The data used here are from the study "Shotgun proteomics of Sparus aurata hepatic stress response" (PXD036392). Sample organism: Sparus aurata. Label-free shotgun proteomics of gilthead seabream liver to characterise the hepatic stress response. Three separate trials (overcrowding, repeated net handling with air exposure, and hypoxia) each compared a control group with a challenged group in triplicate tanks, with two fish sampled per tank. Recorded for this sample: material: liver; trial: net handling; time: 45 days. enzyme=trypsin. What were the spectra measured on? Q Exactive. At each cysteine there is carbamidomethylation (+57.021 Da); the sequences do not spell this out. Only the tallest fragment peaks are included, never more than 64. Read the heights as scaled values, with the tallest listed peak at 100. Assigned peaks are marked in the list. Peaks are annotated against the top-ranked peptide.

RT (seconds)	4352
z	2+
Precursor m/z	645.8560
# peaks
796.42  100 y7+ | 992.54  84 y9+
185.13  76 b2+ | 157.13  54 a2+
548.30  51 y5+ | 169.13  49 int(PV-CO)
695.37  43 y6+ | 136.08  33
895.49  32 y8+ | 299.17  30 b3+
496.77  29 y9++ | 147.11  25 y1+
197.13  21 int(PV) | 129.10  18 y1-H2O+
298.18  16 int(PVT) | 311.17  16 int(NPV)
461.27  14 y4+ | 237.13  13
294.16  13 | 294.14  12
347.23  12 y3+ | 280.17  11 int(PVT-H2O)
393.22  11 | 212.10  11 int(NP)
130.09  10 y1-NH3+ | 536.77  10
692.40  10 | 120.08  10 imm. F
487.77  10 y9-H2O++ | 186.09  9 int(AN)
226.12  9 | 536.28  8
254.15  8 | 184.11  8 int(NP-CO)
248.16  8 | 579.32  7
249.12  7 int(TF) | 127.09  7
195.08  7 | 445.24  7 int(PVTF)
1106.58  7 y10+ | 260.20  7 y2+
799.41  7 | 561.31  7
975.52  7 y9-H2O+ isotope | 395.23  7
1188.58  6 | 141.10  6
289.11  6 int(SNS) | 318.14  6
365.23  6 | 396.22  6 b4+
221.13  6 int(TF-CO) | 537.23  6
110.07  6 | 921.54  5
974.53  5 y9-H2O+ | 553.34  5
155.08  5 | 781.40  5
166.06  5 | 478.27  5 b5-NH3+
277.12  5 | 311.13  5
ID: LANPVTFSNSIK
Confidence: confident
Modified residues: none | Formula: C58H95N15O18 | Error: -0.4 ppm | Intensity explained: 76% | Cleavages seen: 10 of 11 | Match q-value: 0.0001 | Measured neutral mass: 1289.697 Da
Probable second peptide in the scan: VHGVVSYGPAGMCNQVTKPTVFTK (4+), giving b2+ = 237.13, y2+ = 248.16, b4+ = 393.22, y3+ = 395.23, b6+ = 579.32, y6+ = 692.40, b8+ = 799.41, y8+ = 921.54